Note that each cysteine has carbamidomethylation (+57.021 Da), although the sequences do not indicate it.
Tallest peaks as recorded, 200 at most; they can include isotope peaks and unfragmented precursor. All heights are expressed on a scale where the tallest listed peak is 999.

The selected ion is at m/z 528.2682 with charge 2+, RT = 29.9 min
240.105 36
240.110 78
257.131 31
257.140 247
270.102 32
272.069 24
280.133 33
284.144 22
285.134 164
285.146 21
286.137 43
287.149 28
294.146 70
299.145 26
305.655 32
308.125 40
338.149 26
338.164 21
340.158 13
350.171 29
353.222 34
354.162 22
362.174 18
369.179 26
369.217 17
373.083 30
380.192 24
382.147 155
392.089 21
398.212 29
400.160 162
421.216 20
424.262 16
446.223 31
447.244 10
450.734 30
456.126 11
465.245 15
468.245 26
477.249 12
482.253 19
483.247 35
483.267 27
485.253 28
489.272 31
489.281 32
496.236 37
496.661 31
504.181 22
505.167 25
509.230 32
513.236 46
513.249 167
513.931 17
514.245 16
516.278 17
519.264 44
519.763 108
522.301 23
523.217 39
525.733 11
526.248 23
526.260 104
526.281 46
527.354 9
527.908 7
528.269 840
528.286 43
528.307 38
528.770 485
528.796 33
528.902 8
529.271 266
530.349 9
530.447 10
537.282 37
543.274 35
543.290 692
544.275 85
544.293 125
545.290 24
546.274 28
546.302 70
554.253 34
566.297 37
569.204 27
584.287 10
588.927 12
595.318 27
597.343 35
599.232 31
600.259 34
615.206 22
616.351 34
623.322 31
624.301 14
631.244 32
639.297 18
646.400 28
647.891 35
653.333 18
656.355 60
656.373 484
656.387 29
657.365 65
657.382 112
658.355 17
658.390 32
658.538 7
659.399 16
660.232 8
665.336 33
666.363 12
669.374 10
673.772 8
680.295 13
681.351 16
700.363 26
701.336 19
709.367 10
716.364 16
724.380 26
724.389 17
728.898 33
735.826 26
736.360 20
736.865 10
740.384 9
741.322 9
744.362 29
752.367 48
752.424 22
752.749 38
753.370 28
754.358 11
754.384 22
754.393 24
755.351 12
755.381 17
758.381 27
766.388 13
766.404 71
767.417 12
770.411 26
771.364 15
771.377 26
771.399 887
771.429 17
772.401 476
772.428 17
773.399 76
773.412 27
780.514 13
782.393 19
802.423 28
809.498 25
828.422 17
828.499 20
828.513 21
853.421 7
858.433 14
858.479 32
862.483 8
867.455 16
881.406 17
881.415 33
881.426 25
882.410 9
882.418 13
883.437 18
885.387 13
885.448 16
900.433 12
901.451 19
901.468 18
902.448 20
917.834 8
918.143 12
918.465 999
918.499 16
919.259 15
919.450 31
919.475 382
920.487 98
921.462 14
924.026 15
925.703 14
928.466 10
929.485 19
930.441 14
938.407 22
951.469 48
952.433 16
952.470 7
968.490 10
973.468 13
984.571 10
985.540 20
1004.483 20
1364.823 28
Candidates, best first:
  HFDLPAAER (confidence 0.99)
Mods: none
Chemical formula: C47H70N14O14
Theoretical neutral mass: 1054.5196 Da
Explained intensity: 62%
Protein: Branched-chain-amino-acid transaminase (NEF87_001447, A0ABY6HQJ4)
Position in protein: 269-277
Precursor neutral mass: 1054.522 Da
Peak annotations: y8 918.465; y7 771.399; prec^2 528.269; y5 543.290; prec^2+i 528.770; y6 656.373; y7+i 772.401; prec^2+2i 529.271; a2 257.140; b4 513.249; b2 285.134; b3 400.160; b3-H2O 382.147; y5+i 544.293; y6+i 657.382; prec-NH3^2 519.763; y5-NH3 526.260; y7+2i 773.399; b7 752.367; prec-H2O^2 519.264; b2+i 286.137; b8 881.415; y6+2i 658.390; b5^2 305.655; b4^2 257.131; y8-H2O^2 450.734; a4 485.253; b7+i 753.370; int. PAAE 369.179; a7 724.380; y7-NH3 754.384; y8-NH3+i 902.448; y8-NH3 901.451; y6+3i 659.399; b8+i 882.418; a8 853.421

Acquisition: Sample organism: Candidatus Lokiarchaeum ossiferum. Sample conditions: material: formaldehyde-crosslinked cell lysate; treatment: IgG beads (control); extract: immunoprecipitation, on-bead digest. Protease for the digest: trypsin. The mass spectrometer used for acquisition was timsTOF HT.